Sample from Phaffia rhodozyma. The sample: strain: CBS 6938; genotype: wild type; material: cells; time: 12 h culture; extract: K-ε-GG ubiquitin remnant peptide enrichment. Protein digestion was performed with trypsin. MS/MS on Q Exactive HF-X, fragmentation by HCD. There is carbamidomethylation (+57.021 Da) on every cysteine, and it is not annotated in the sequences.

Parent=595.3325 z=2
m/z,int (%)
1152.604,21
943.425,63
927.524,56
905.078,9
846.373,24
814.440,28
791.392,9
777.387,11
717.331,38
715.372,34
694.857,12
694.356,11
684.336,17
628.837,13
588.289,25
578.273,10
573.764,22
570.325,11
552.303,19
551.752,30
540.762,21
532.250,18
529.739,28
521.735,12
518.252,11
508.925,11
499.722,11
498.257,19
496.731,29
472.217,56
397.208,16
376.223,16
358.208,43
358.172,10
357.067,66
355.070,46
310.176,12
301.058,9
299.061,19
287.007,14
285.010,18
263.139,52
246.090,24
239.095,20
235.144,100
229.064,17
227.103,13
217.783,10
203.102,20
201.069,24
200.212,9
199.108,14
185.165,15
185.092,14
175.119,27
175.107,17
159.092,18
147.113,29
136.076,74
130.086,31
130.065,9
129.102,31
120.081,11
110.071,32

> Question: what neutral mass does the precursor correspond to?
Evaluating 2 × (m/z − 1.00728) gives 1188.650 Da.

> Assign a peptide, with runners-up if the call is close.
1) YVLVK[+114.0429]DPNK, probability 0.99

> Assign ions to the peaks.
129.102: y1-18; 130.086: y1-17; 136.076: imm(Y); 147.113: y1; 235.144: a2; 263.139: b2; 358.208: y3; 376.223: b3; 570.325: internal-LVK[+114.0429]D; 715.372: y5; 814.440: y6; 927.524: y7
Further peaks fit a co-eluting peptide: MNPEEFHER, 2+, precursor 594.76. Ions: 175.119: y1; 246.090: b2; 588.289: y4; 717.331: y5; 846.373: y6; 943.425: y7